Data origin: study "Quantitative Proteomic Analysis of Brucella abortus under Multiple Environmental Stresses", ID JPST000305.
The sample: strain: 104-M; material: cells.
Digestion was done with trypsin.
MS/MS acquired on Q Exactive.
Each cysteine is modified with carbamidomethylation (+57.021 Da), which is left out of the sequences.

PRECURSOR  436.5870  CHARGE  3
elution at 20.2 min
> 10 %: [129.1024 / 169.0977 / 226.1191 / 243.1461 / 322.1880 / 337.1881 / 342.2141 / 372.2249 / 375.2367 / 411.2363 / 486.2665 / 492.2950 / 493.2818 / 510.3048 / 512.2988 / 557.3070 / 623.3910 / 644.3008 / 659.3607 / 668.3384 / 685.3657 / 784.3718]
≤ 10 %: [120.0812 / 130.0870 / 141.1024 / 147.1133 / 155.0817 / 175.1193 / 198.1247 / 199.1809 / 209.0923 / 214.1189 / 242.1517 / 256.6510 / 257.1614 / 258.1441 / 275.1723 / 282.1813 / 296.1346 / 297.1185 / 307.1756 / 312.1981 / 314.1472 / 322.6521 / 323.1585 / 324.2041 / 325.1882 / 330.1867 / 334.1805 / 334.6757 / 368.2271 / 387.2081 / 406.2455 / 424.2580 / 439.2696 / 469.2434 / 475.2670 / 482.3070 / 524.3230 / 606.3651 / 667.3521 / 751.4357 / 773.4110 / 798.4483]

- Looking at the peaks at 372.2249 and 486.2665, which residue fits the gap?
  Gap: 114.0416 | Match: asparagine (N) | Residue mass: 114.0429

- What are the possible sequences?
  NKVPALQANPQK
Estimated probability: 99%
Next best: none in contention

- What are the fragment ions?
  b5 (510.3048); y3 (372.2249); b2-NH3 (226.1191); b3 (342.2141); y5 (557.3070); y6-NH3 (668.3384); y6 (685.3657); b6 (623.3910); b2 (243.1461); y4 (486.2665); y1-H2O (129.1024); int. PA (169.0977); b5-NH3 (493.2818); b5-H2O (492.2950); y2 (275.1723); b3-H2O (324.2041); y2-NH3 (258.1441); y1-NH3 (130.0870); int. LQ (242.1517); y1 (147.1133); y4-NH3 (469.2434); int. PAL (282.1813); y2-H2O (257.1614); b4 (439.2696); y6-NH3++ (334.6757); y7 (798.4483); b6-NH3 (606.3651); a5 (482.3070); b3-NH3 (325.1882); int. PA-CO (141.1024); b6++ (312.1981); int. QAN (314.1472)

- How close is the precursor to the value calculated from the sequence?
  Expected m/z 436.5859; deviation +2.6 ppm.

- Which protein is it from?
  Small ribosomal subunit protein uS12 (rpsL, Q57CQ3), residues 19 to 30.